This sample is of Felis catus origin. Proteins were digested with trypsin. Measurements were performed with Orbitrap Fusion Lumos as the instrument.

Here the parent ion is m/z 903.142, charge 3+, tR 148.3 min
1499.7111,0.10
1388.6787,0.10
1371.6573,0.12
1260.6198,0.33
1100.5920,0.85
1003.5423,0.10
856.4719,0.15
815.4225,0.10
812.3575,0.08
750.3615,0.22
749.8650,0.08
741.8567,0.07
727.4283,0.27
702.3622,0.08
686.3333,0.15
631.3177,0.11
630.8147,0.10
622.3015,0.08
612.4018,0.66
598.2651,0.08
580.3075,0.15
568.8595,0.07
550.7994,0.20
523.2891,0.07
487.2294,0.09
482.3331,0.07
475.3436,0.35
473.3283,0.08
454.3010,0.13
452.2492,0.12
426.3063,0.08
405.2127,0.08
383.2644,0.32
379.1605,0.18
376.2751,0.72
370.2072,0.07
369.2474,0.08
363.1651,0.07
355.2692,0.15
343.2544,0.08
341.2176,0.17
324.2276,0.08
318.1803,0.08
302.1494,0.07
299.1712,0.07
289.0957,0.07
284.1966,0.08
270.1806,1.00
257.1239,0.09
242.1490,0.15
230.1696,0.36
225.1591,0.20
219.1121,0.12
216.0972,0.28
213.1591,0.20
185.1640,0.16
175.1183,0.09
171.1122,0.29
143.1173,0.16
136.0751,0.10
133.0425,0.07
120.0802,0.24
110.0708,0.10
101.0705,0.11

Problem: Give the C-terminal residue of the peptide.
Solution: Lysine (K)

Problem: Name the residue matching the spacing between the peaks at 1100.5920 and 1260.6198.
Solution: Difference 160.0278, in line with cysteine (C) with carbamidomethylation (residue mass 160.0306).

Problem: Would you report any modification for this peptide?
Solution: Yes. Modification list: carbamidomethylation on C14 and a TMT 6/10/11-plex tag on K21.

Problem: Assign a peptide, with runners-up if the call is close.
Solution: GLVLVAFSQYLQQC(cam)PFEDHVK(tmt) (0.99)

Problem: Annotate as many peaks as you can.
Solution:
y1 376.28
y2 475.34
y3 612.40
y4 727.43
y5 856.47
y6 1003.54
y7 1100.59
y7++ 550.80
y8 1260.62
y8++ 630.81
y9 1388.68
y11++ 815.42
b2 171.11
b3 270.18
b4 383.26
b5 482.33
y8-NH3++ 622.30
y9-NH3 1371.66
y9-NH3++ 686.33
y10-NH3 1499.71
y10-H2O++ 749.87
y10-NH3++ 750.36
a2 143.12
a4 355.27
LV-CO internal 185.16
LV internal 213.16
SQ internal 216.10
AF internal 219.11
LQ internal 242.15
QQ internal 257.12
LVA internal 284.20
QC(cam) internal 289.10
VAF internal 318.18
FSQ internal 363.17
LQQ internal 370.21
SQY internal 379.16
QYL internal 405.21
imm. Q 101.07
imm. H 110.07
imm. F 120.08
imm. C(cam) 133.04
imm. Y 136.08
whole tag 230.17
y8++ isotope 631.32

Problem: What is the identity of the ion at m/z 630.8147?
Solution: m/z 630.8147, ion y8++, the last 8 residues (CPFEDHVK), charge 2+.

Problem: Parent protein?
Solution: Albumin (ALB, P49064), residues 45 to 65.